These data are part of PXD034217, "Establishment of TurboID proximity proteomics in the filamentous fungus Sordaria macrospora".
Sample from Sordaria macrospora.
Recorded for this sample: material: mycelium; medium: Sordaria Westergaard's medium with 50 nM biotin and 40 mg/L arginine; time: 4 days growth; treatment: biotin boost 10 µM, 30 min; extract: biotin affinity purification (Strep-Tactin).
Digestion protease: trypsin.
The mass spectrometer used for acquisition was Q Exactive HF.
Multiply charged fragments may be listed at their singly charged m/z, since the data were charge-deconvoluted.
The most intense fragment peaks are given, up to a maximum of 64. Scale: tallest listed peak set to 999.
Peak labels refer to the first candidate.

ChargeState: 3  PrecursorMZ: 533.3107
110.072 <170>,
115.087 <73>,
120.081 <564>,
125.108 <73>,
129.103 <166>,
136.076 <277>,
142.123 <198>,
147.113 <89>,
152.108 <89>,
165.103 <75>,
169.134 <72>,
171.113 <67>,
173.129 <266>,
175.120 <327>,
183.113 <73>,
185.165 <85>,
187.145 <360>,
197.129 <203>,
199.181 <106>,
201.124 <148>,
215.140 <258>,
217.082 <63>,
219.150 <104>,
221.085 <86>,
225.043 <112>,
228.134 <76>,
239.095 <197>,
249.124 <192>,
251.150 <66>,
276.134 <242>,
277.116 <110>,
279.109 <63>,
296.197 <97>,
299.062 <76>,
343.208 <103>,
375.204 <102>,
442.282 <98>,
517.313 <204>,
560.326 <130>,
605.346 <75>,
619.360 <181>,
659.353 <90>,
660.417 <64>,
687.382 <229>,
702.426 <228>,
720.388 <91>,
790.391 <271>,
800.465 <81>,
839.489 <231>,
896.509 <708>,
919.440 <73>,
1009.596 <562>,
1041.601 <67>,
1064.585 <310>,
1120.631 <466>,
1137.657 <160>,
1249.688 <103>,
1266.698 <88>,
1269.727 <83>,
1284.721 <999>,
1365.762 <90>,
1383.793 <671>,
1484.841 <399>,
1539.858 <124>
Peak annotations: 175.120 y1, 517.313 y4, 839.489 y6, 1009.596 y8, 1137.657 y9, 1284.721 y10, 1383.793 y11, 1484.841 y12, 215.140 b2, 702.426 b6, 896.509 b8, 343.208 y5-NH3++, 1120.631 y9-NH3, 560.326 y9-H2O++, 197.129 b2-H2O, 296.197 b3-H2O, 1064.585 b9-NH3, 187.145 a2, 171.113 int LG, 173.129 int TV-CO, 183.113 int TV-H2O, 201.124 int TV, 276.134 int FQ, 375.204 int VFQ, 110.072 H immonium, 120.081 F immonium
Sequences that fit:
  LTVFQLGHK(+57.02)TQLR - 70%
  LTVFQLGH(+57.02)KTQLR - 5%
  something unlisted - 25%
Too few site-determining ions to place the modification firmly.
Precursor neutral mass: 1596.910 Da